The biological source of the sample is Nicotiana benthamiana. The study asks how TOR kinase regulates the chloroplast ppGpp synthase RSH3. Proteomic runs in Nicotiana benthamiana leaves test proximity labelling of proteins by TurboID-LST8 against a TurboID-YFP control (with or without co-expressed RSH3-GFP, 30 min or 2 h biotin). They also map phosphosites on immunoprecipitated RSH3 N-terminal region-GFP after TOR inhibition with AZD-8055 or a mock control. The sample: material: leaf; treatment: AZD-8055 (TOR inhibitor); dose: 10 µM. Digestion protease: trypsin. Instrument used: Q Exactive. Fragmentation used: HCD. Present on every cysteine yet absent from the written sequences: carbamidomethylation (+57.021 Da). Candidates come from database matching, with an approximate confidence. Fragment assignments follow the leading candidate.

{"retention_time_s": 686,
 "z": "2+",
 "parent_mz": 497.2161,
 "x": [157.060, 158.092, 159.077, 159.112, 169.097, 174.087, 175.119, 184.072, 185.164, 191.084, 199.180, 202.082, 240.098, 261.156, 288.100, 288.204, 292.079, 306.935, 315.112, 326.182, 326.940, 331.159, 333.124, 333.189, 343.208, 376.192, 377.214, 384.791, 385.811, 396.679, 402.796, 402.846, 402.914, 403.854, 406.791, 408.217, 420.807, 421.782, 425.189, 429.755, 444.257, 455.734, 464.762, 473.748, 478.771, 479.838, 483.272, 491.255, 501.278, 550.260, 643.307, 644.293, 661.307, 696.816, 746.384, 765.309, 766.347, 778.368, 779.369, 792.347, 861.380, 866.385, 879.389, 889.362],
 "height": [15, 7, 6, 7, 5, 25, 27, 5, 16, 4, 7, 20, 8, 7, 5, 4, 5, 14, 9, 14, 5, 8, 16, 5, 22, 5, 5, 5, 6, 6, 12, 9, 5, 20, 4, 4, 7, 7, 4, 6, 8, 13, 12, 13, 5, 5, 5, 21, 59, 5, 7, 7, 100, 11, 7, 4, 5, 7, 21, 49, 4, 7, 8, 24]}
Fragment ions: {"175.119": "y1 +R", "343.208": "y3 +PA", "444.257": "y4 +T", "501.278": "y5 +G", "661.307": "y6 +C", "331.159": "y6 2+", "792.347": "y7 +M", "396.679": "y7 2+", "879.389": "y8 +S", "202.082": "b2 +NS", "333.124": "b3 +M", "158.092": "y1-NH3", "326.182": "y3-NH3", "483.272": "y5-H2O", "643.307": "y6-H2O", "861.380": "y8-H2O", "184.072": "b2-H2O", "315.112": "b3-H2O", "174.087": "a2", "159.077": "int. GT", "169.097": "int. PA", "292.079": "int. MC"}
Best hit: NSMCGTPAR (99%)
PTMs: only the fixed ones; Formula: C37H64N14O14S2; Mass error: +0.9 ppm; Matched intensity: 53%; Bond coverage: 7 of 8; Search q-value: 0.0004; Neutral mass: 992.418 Da